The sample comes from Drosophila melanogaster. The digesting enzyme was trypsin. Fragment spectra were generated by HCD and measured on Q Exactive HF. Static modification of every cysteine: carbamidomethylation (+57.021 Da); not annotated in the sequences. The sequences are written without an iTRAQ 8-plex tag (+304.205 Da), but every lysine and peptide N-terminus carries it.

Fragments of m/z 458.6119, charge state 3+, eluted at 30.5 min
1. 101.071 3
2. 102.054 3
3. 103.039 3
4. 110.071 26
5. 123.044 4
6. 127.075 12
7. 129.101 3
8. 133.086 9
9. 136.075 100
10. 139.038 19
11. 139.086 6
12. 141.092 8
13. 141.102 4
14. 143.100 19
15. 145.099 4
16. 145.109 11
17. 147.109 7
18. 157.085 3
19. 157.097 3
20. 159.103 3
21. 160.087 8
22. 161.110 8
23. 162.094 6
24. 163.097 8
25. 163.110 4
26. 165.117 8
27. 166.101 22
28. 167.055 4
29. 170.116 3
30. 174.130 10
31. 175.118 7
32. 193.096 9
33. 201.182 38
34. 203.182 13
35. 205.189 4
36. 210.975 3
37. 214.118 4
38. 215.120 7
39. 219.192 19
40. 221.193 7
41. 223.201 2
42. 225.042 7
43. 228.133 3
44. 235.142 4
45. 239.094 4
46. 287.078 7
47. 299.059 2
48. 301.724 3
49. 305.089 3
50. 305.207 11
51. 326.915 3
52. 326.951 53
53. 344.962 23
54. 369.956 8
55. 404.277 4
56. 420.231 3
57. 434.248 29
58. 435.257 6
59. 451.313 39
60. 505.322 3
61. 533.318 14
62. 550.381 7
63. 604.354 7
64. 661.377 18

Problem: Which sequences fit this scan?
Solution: {"EVAGYVK": "near certain"}

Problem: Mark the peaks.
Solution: 102.054 = E immonium, 136.075 = Y immonium, 228.133 = int VAG, 305.207 = tag ion, 434.248 = b1+, 451.313 = y1+, 505.322 = a2+, 533.318 = b2+, 550.381 = y2+, 604.354 = b3+, 661.377 = b4+

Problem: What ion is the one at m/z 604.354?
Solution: The ion at m/z 604.354 is b3+, corresponding to the first 3 residues (EVA), charge 1+.